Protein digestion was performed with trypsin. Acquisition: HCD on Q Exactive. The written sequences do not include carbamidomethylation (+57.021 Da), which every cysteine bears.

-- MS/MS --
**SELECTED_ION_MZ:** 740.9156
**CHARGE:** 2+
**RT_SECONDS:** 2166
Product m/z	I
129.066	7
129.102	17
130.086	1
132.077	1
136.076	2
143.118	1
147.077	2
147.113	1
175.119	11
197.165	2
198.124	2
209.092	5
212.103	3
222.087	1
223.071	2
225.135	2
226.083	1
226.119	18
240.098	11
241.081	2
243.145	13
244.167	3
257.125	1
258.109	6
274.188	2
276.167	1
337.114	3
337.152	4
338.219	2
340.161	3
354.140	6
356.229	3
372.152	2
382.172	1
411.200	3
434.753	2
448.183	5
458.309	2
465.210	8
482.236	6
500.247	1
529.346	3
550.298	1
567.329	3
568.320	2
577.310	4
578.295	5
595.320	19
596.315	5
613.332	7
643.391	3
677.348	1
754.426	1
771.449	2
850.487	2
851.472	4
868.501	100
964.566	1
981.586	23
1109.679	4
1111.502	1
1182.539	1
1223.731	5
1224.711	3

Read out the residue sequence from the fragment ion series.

With a charge of 2+, the precursor at m/z 740.9156 amounts to 1479.817 Da as a neutral molecule.

y ladder (C-terminus first), start = water + proton (19.018):
y1 175.119: +156.101 = R
y2 274.188: +99.069 = V
y4 458.309: +184.121 = tentatively A + L/I, order unknown
y5 529.346: +71.037 = A
y6 643.391: +114.045 = N
y7 771.449: +128.058 = Q
y8 868.501: +97.052 = P
y9 981.586: +113.085 = L/I
y10 1109.679: +128.093 = K
y11 1223.731: +114.052 = N
Last y ion to MH+: 257.09 = tentatively C(+57.02) + P, or E + Q, order unknown

b series, N-terminal end first, starting from the mass of a proton (1.007):
b2 258.109: +257.102 = tentatively A + W, or C(+57.02) + P, or E + Q, order unknown
b3 372.152: +114.043 = N
b4 500.247: +128.095 = K
b5 613.332: +113.085 = L/I

The steps fix <257.102>NKLPQNA<184.121>VR, where a mass stands for residues that they leave open. Leu and Ile weigh the same, so both are written L.

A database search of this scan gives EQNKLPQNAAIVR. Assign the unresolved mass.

257.102 Da is EQ, whose residues add up to 257.101.
184.121 Da is AI, whose residues add up to 184.121.
Total: 1479.816 Da calculated, 1479.817 Da from the precursor.

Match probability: 99%
Marked peaks:
m/z 868.501: y8+
m/z 981.586: y9+
m/z 595.320: b5-H2O+
m/z 226.119: internal PQ
m/z 243.145: internal NK
m/z 240.098: b2-H2O+
m/z 175.119: y1+
m/z 613.332: b5+
m/z 258.109: b2+
m/z 354.140: b3-H2O+
m/z 482.236: b4-H2O+
m/z 1223.731: y11+
m/z 851.472: y8-NH3+
m/z 1109.679: y10+
m/z 643.391: y6+
m/z 411.200: internal PQNA
m/z 529.346: y5+
m/z 356.229: internal NKL
m/z 340.161: internal PQN
m/z 372.152: b3+
m/z 241.081: b2-NH3+
m/z 274.188: y2+
m/z 434.753: y8++
m/z 771.449: y7+
m/z 198.124: internal PQ-CO
m/z 458.309: y4+
m/z 964.566: y9-NH3+
m/z 257.125: internal NAA
m/z 754.426: y7-NH3+
m/z 500.247: b4+